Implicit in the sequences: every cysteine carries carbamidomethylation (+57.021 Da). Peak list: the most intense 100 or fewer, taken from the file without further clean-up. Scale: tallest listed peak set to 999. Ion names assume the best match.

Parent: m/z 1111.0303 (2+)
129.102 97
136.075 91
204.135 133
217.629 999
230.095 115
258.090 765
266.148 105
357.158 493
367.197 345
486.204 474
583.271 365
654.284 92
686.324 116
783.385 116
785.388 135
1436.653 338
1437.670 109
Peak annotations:
y1-H2O	129.102
Imm-Y	136.075
y2	204.135
a2	230.095
b2	258.090
b3	357.158
y3	367.197
b4	486.204
y5	583.271
b6	686.324
y7	783.385
b7	785.388
y12	1436.653
Best match: PCVESLVSQYFQTVTDYGK
Assignment confidence: firm, 99%
Molecular formula: C99H149N23O33S
Calculated mass: 2220.0409 Da
Error: +2.3 ppm
Cleavages seen: 9 of 18
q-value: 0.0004
Organism: Homo sapiens
Order not fixed by the main ion series: P1-C2, S5-L6, S8-Q12, T13-V14, T15-D16, G18-K19

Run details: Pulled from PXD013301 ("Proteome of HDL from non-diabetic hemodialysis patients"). Biological source: Homo sapiens. Recorded for this sample: material: HDL from plasma; clinical group: healthy control (potential kidney donor). Peptides were produced with trypsin as the protease. Acquisition was done on Q Exactive.